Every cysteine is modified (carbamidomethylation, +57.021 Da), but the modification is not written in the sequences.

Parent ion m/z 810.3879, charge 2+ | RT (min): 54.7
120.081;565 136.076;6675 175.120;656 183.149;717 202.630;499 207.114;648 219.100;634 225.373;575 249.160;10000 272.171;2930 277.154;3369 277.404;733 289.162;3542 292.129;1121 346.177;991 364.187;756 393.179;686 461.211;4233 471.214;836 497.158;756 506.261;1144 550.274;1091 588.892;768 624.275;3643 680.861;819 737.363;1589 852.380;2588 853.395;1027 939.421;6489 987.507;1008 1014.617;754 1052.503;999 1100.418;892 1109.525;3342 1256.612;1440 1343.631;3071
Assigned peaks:
175.120 → y1
289.162 → y2
461.211 → y4
624.275 → y5
737.363 → y6
852.380 → y7
939.421 → y8
1052.503 → y9
1109.525 → y10
1256.612 → y11
1343.631 → y12
277.154 → b2
364.187 → b3
346.177 → b3-H2O
550.274 → b5-H2O
249.160 → a2
292.129 → int. SFG
120.081 → imm(F)
136.076 → imm(Y)
Leading candidate: YISFGLSDLYGDNR 99%
Modifications: none | Chemical formula: C73H106N18O24 | Calculated mass: 1618.7627 Da | Share of listed intensity explained: 78% | From protein: Suppressor of fused homolog (SUFU, Q9UMX1) | Location: 90-103 | Observed mass: 1618.761 Da | Order taken from the database: Y1-I2, G11-D12

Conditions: This one is from Homo sapiens. For these spectra the fragmentation method was HCD.